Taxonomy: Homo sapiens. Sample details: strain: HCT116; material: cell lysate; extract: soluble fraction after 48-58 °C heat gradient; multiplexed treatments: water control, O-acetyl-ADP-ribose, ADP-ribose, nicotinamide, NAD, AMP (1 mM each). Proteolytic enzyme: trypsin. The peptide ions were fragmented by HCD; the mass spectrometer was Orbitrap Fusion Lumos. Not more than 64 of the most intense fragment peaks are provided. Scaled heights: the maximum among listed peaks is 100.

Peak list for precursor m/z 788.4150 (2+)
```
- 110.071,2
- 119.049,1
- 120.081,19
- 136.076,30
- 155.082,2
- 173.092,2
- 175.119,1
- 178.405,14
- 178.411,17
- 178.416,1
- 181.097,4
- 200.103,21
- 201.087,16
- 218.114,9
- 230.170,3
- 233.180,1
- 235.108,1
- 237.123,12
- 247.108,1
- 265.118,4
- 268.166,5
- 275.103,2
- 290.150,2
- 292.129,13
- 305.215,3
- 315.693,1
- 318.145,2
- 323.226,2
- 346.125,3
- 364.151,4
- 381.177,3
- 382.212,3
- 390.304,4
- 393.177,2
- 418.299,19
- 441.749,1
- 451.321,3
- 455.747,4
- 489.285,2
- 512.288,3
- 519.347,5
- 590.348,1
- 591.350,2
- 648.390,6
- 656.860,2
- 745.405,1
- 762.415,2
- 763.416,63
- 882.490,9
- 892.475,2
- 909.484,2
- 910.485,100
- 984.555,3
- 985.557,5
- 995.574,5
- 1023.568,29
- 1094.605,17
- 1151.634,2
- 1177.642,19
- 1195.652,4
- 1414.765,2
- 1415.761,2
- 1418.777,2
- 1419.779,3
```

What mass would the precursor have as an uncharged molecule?
First m/z − 1.00728, then × 2: 1574.815 Da.

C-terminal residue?
Alanine [A].

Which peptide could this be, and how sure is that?
  [TMTpro]-ITEDFIATYQA | 0.99

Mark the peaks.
{"b5": 910.485, "b4": 763.416, "Imm-Y": 136.076, "b6": 1023.568, "y2-18": 200.103, "b8-18": 1177.642, "b1": 418.299, "Imm-F": 120.081, "b7": 1094.605, "y2-17": 201.087, "internal YQ": 292.129, "internal TY-28": 237.123, "y2": 218.114, "a5": 882.490, "b3": 648.390, "b2": 519.347, "a6": 995.574, "y3-17": 364.151, "b8": 1195.652, "a1": 390.304, "internal TY": 265.118, "y3": 381.177, "cleaved tag": 305.215, "internal TED": 346.125, "internal AT-18": 155.082, "internal TYQ": 393.177, "b5-18": 892.475, "internal AT": 173.092, "internal TY-18": 247.108, "b4-18": 745.405}

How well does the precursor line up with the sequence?
The calculated m/z equals 788.4149; accordingly, the error equals +0.1 ppm.

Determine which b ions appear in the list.
b1, b2, b3, b4, b5, b6, b7 and b8.

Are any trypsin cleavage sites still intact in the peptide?
The peptide contains none.